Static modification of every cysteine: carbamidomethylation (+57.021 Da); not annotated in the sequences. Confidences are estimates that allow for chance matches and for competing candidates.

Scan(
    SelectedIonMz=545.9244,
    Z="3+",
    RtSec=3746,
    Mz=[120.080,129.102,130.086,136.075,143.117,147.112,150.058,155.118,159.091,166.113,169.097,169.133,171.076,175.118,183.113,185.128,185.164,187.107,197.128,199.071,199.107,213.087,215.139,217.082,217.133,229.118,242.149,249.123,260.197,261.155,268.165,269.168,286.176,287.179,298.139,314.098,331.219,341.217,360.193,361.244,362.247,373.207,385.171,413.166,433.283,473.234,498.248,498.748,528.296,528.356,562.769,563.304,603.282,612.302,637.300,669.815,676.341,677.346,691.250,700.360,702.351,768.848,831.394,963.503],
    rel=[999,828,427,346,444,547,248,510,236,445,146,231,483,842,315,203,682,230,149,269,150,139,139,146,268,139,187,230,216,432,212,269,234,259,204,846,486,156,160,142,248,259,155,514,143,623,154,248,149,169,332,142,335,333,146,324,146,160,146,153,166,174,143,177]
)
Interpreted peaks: 175.118 y1, 331.219 y2, 166.113 y2(2+), 360.193 y6(2+), 498.248 y8(2+), 562.769 y9(2+), 612.302 y10(2+), 669.815 y11(2+), 183.113 b2, 298.139 b3, 413.166 b4, 603.282 y5-NH3, 702.351 y6-NH3, 831.394 y7-NH3, 155.118 a2, 385.171 a4, 120.080 F immonium
Candidates, best first: {"(+26)-VGDDVEFEVSSDRR": "high"}
Theoretical neutral mass: 1634.7536 Da; Share of listed intensity explained: 34%; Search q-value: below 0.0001; Protein match: Cold shock domain-containing protein E1 (CSDE1, O75534); Position in protein: 65-78; Species: Homo sapiens

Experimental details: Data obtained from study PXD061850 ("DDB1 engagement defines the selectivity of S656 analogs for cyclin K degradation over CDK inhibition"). Sample organism: Homo sapiens. Recorded for this sample: strain: OCI-AML5; material: cells. Peptides were produced with trypsin as the protease. Fragment spectra were generated by HCD and measured on Q Exactive HF.